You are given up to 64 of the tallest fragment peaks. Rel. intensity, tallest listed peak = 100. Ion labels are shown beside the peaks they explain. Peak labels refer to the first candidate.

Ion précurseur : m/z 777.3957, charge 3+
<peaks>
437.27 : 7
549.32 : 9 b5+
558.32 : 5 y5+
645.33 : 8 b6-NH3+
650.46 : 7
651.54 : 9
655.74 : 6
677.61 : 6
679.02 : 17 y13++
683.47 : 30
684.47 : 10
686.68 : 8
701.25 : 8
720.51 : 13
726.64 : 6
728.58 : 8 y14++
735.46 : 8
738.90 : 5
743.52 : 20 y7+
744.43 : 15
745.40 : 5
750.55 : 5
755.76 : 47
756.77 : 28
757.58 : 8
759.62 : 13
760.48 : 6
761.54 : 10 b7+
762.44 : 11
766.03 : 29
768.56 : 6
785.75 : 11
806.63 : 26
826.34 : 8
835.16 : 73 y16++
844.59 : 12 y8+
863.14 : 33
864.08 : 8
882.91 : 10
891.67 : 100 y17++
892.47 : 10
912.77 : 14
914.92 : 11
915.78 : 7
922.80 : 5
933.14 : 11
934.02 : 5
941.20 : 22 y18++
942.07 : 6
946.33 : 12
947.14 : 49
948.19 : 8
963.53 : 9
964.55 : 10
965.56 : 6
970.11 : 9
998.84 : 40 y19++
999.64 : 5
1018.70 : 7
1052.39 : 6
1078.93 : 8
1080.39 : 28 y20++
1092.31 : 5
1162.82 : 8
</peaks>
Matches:
* GNYDVLVNVH[+57.0215]GGGFTGQAQAIR [65%]
* something else [35%]
Precursor neutral mass: 2329.165 Da

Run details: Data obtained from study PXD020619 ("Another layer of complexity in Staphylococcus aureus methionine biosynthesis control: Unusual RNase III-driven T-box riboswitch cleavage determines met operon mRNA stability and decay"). Organism(s): Staphylococcus aureus subsp. aureus str. Newman. Conditions of this sample: strain: Newman; material: cells; medium: chemically defined medium without methionine; treatment: methionine addition after methionine deprivation; dose: 10 mM methionine; time: 60 min after methionine addition; method: Orbitrap Elite, label-free. Cleavage enzyme: trypsin. Which fragmentation method? CID. Fragment tolerance: 0.5 m/z.